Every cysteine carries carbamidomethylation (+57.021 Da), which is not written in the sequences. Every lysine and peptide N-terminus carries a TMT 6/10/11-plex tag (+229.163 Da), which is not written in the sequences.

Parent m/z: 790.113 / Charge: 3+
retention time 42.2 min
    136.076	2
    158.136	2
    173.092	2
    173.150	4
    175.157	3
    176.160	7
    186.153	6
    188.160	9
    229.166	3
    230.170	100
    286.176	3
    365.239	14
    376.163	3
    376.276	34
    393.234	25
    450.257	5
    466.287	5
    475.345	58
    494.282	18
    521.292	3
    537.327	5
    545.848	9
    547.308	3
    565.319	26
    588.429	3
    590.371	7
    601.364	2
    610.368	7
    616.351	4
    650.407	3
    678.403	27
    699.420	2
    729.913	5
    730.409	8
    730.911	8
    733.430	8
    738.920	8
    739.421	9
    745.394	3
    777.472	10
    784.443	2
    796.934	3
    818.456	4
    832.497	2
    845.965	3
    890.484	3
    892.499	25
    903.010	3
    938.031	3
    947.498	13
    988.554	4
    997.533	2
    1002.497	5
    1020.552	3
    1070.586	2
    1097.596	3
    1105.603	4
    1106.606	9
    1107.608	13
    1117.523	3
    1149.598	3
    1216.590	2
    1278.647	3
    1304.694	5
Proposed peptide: YTALVDQEEKE(me)DVK - probable
PTMs: methylation on E11
Formula: C97[13C]12H177N20[15N]3O34
Monoisotopic mass: 2367.3142 Da
Cleavages seen: 13 of 13
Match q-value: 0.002
Protein: ATP synthase peripheral stalk subunit d, mitochondrial (Atp5pd, Q9DCX2)
Location: 86-99
Taxon: Mus musculus
Neutral mass: 2367.317 Da
Assignments: immonium Y = 136.08 | int TA = 173.09 | whole tag = 230.17 | int TAL = 286.18 | a1 = 365.24 | y1 = 376.28 | b1 = 393.23 | a2 = 466.29 | y2 = 475.35 | b2 = 494.28 | a3 = 537.33 | y5 2+ = 545.85 | b3-H2O = 547.31 | b3 = 565.32 | y3 = 590.37 | y6-H2O 2+ = 601.36 | y6 2+ = 610.37 | int EEK = 616.35 | a4 = 650.41 | b4 = 678.40 | y8-H2O 2+ = 729.91 | y8-NH3 2+ = 730.41 | y8-NH3 2+ iso1 = 730.91 | y4 = 733.43 | y8 2+ = 738.92 | y8 2+ iso1 = 739.42 | int EKE(me)D = 745.39 | b5 = 777.47 | precursor-NH3 3+ = 784.44 | b10 2+ = 818.46 | y10 2+ = 845.97 | b6 = 892.50 | y12 2+ = 938.03 | b12 2+ = 947.50 | y13 2+ = 988.55 | b7 = 1020.55 | b8 = 1149.60 | b9 = 1278.65

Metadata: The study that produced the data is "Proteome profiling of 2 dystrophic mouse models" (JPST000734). Sample source (organism): Mus musculus. The sample: strain: C57BL/6 background; material: tibialis anterior muscle; health: mixed: healthy and Duchenne muscular dystrophy models; time: 80 weeks of age; multiplexed genotypes: wild type, mdx, mdx52 (3 mice each); fraction: IEF fraction 44. Peptides were generated by digestion with trypsin. Measured on Q Exactive (HCD).